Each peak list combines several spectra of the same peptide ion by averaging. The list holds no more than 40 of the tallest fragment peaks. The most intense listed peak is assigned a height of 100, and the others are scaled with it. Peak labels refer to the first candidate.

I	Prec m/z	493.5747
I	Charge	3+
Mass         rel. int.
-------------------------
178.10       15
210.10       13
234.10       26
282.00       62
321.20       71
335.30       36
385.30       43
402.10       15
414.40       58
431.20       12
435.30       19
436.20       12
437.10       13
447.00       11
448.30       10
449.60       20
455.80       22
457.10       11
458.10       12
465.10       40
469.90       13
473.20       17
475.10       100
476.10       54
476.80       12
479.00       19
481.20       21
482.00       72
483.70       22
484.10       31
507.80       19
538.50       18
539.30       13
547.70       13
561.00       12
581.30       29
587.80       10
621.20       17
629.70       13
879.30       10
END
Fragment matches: 385.30 y3 | 507.80 y9++ | 581.30 y10++ | 629.70 y11++ | 465.10 b4 | 879.30 b8 | 547.70 b10++ | 481.20 y4-H2O | 482.00 b9-H2O++ | 431.20 y7++ or b8-H2O++
Proposed peptides: {"YGPFGPEMTNPLR": "99%"}
Modified residues: none | Molecular formula: C67H99N17O19S | Theoretical neutral mass: 1477.7024 Da | Matched intensity: 26% | Order not fixed by the main ion series: Y1-G2, G5-M8, T9-N10, P11-R13

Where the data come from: The origin of the sample is Rattus norvegicus. Fragmented by CID. Expect fragment mass errors of up to 0.5 m/z.